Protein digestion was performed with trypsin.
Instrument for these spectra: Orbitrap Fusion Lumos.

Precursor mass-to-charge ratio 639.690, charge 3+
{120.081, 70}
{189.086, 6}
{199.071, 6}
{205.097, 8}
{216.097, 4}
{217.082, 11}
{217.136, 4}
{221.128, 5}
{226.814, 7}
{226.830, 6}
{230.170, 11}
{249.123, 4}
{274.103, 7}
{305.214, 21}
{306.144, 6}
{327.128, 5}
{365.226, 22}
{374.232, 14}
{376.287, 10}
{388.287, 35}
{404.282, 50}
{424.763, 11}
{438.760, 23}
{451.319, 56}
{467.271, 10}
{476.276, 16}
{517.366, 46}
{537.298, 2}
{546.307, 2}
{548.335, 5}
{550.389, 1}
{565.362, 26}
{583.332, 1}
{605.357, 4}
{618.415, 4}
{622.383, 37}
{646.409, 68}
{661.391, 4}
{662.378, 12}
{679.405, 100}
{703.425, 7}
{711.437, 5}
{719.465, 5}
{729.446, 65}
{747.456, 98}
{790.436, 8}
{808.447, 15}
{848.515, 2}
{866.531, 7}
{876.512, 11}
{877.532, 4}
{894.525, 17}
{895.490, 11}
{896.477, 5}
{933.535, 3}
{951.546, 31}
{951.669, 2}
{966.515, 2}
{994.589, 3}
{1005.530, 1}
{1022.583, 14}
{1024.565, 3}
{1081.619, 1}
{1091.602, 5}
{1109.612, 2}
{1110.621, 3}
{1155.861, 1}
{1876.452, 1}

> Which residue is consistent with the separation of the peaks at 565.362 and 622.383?
The peaks are 57.021 apart, matching glycine (G) with residue mass 57.021.

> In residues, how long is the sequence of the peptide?
13 residues in total.

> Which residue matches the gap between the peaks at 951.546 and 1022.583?
For a gap of 71.037, the match is alanine (A), with residue mass 71.037.

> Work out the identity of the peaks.
451.319 = y1, 565.362 = y2, 622.383 = y3, 679.405 = y4, 808.447 = y5, 966.515 = y7, 404.282 = b1, 517.366 = b2, 646.409 = b3, 747.456 = b4, 894.525 = b5, 951.546 = b6, 1022.583 = b7, 1109.612 = b8, 548.335 = y2-NH3, 605.357 = y3-NH3, 661.391 = y4-H2O, 662.378 = y4-NH3, 790.436 = y5-H2O, 1005.530 = y8-H2O, 729.446 = b4-H2O, 876.512 = b5-H2O, 933.535 = b6-H2O, 1091.602 = b8-H2O, 376.287 = a1, 618.415 = a3, 719.465 = a4, 866.531 = a5, 994.589 = a7, 1081.619 = a8, 189.086 = internal-SE-CO, 199.071 = internal-SE-H2O, 205.097 = internal-FG, 216.097 = internal-GAS, 217.082 = internal-SE, 221.128 = internal-TF-CO, 249.123 = internal-TF, 274.103 = internal-SEG, 306.144 = internal-TFG, 120.081 = imm(F), 305.214 = whole tag, 1110.621 = b8 13C

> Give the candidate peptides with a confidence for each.
[+304.2071]-VIETFGASEGGNK[+304.2071]
Estimated probability: 99%

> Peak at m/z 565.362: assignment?
The peak at m/z 565.362 is y2: the last 2 residues (NK), charge 1+.

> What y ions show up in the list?
y1, y2, y3, y4, y5 and y7.

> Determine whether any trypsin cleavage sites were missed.
The peptide contains none.

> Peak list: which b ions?
b1, b2, b3, b4, b5, b6, b7 and b8.